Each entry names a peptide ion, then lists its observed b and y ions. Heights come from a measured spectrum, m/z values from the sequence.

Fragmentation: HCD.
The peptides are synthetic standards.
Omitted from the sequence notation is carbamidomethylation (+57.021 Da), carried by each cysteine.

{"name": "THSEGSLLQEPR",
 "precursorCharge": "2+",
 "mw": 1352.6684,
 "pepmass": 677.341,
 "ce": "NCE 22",
 "mz": [239.114, 272.172, 326.146, 401.214, 455.188, 529.273, 626.818, 642.357, 712.326, 825.410, 842.473, 899.495, 1028.537, 1082.511, 1115.569],
 "intensity": [81, 22, 13, 9, 12, 6, 26, 10, 8, 6, 7, 20, 15, 18, 100],
 "annotation": ["b2", "y2", "b3", "y3", "b4", "y4", "y11²⁺", "y5", "b7", "b8", "y7", "y8", "y9", "b10", "y10"]}

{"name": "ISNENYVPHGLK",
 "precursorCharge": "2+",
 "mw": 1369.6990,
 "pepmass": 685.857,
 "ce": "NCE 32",
 "mz": [147.113, 201.123, 260.197, 315.166, 317.218, 444.209, 454.277, 464.256, 551.330, 558.252, 585.799, 629.315, 650.398, 721.315, 813.462, 927.505, 1056.547, 1170.590, 1257.622],
 "intensity": [7, 7, 2, 3, 15, 3, 10, 5, 100, 2, 2, 5, 22, 3, 16, 22, 9, 6, 9],
 "annotation": ["y1", "b2", "y2", "b3", "y3", "b4", "y4", "y8²⁺", "y5", "b5", "y10²⁺", "y11²⁺", "y6", "b6", "y7", "y8", "y9", "y10", "y11"]}

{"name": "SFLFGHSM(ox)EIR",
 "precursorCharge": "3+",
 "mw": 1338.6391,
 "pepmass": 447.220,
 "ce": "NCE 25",
 "mz": [175.119, 235.108, 288.203, 348.192, 394.690, 423.200, 496.735, 553.277, 564.281, 626.811, 651.313, 788.372, 845.393],
 "intensity": [2, 21, 7, 3, 11, 21, 50, 100, 2, 5, 8, 1, 8],
 "annotation": ["y1", "b2", "y2", "b3", "y6²⁺", "y7²⁺", "y8²⁺", "y9²⁺", "y4", "y10²⁺", "y5", "y6", "y7"]}

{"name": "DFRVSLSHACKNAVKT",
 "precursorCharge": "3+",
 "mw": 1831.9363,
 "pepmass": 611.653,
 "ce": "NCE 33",
 "mz": [120.066, 248.160, 263.103, 347.229, 419.204, 446.239, 471.743, 507.262, 514.769, 518.272, 532.309, 558.285, 587.277, 605.304, 651.325, 658.343, 660.404, 707.877, 708.346, 718.388, 743.865, 793.399, 805.420, 820.435, 857.446, 891.472, 942.479, 1013.516, 1028.531, 1173.547],
 "intensity": [15, 60, 2, 3, 7, 5, 29, 19, 5, 4, 3, 3, 14, 10, 24, 2, 3, 3, 25, 19, 76, 100, 40, 11, 2, 13, 14, 11, 2, 3],
 "annotation": ["y1", "y2", "b2", "y3", "b3", "y8²⁺", "b8²⁺", "b9²⁺", "y9²⁺", "b4", "y5", "y10²⁺", "b10²⁺", "b5", "b11²⁺", "y12²⁺", "y6", "y13²⁺", "b12²⁺", "b6", "b13²⁺", "b14²⁺", "b7", "y7", "b15²⁺", "y8", "b8", "b9", "y9", "b10"]}

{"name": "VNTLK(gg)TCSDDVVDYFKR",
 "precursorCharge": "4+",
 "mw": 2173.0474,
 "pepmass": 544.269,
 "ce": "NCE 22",
 "mz": [214.119, 307.176, 315.166, 335.698, 414.224, 415.203, 428.250, 463.758, 466.237, 468.547, 502.229, 521.272, 578.785, 582.942, 613.346, 620.637, 622.301, 654.319, 692.334, 702.317, 728.373, 752.840, 771.436, 827.441, 873.909, 930.451],
 "intensity": [29, 6, 9, 3, 5, 3, 3, 3, 4, 10, 14, 13, 11, 37, 3, 29, 45, 100, 61, 29, 7, 32, 3, 7, 14, 4],
 "annotation": ["b2", "y4²⁺", "b3", "b5²⁺", "y6²⁺", "y10³⁺", "b4", "y7²⁺", "b7²⁺", "y11³⁺", "y12³⁺", "y8²⁺", "y9²⁺", "y13³⁺", "y4", "y14³⁺", "y10²⁺", "y15³⁺", "y16³⁺", "y11²⁺", "y5", "y12²⁺", "b6", "y6", "y13²⁺", "y14²⁺"]}

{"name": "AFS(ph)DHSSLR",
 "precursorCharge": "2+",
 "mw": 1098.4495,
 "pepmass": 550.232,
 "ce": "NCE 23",
 "mz": [175.119, 219.113, 288.203, 300.167, 357.680, 375.235, 386.111, 441.179, 462.267, 514.714, 599.326, 638.197, 714.353, 725.229, 881.351, 925.345],
 "intensity": [49, 19, 8, 11, 11, 20, 14, 100, 42, 18, 41, 15, 34, 7, 25, 7],
 "annotation": ["y1", "b2", "y2", "y5²⁺", "y6²⁺", "y3", "b3", "y7²⁺", "y4", "y8²⁺", "y5", "b5", "y6", "b6", "y7", "b8"]}

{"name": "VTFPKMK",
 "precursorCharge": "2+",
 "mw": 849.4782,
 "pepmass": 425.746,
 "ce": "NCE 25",
 "mz": [147.113, 201.123, 278.153, 325.688, 376.212, 406.248, 503.301, 650.369, 704.380, 751.417],
 "intensity": [16, 47, 6, 26, 17, 6, 75, 100, 4, 67],
 "annotation": ["y1", "b2", "y2", "y5²⁺", "y6²⁺", "y3", "y4", "y5", "b6", "y6"]}

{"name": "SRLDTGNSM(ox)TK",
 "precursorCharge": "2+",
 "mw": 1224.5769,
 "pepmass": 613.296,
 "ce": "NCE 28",
 "mz": [147.113, 248.160, 472.251, 744.363, 754.340, 831.396, 978.431, 1079.479],
 "intensity": [67, 67, 100, 67, 67, 67, 67, 33],
 "annotation": ["y1", "y2", "b4", "b7", "y7", "b8", "b9", "b10"]}

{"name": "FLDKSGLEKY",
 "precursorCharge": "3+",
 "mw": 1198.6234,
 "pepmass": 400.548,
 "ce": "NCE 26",
 "mz": [182.081, 261.160, 310.176, 412.729, 439.219, 470.243, 504.282, 526.785, 552.303, 609.324, 648.335, 696.356, 824.451, 939.478],
 "intensity": [14, 8, 10, 17, 7, 98, 1, 100, 3, 8, 1, 23, 5, 4],
 "annotation": ["y1", "b2", "y2", "y7²⁺", "y3", "y8²⁺", "b4", "y9²⁺", "y4", "y5", "b6", "y6", "y7", "y8"]}

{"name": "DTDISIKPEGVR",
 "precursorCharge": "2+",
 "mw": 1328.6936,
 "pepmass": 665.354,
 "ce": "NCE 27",
 "mz": [175.119, 217.082, 331.209, 332.109, 443.261, 445.193, 499.803, 532.225, 557.304, 607.841, 645.309, 685.399, 798.483, 870.457, 885.515, 998.599, 999.499, 1113.626],
 "intensity": [9, 7, 11, 63, 32, 18, 62, 21, 100, 41, 4, 62, 32, 3, 97, 7, 4, 6],
 "annotation": ["y1", "b2", "y3", "b3", "y8²⁺", "b4", "y9²⁺", "b5", "y5", "y11²⁺", "b6", "y6", "y7", "b8", "y8", "y9", "b9", "y10"]}

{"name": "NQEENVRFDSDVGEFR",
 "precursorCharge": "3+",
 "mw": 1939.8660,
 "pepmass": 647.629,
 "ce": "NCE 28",
 "mz": [175.119, 243.109, 304.164, 322.187, 372.151, 451.230, 508.251, 607.320, 614.291, 663.826, 720.847, 722.347, 785.368, 809.379, 849.890, 913.919, 924.406, 1071.474],
 "intensity": [3, 18, 2, 12, 5, 1, 23, 15, 16, 10, 24, 4, 52, 7, 100, 5, 2, 3],
 "annotation": ["y1", "b2", "y5²⁺", "y2", "b3", "y3", "y4", "y5", "y10²⁺", "y11²⁺", "y12²⁺", "y6", "y13²⁺", "y7", "y14²⁺", "y15²⁺", "y8", "y9"]}

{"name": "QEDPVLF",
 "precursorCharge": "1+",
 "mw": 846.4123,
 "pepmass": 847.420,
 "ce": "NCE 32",
 "mz": [258.108, 279.170, 373.135, 470.188, 475.292, 569.257, 682.341],
 "intensity": [38, 67, 100, 44, 67, 76, 47],
 "annotation": ["b2", "y2", "b3", "b4", "y4", "b5", "b6"]}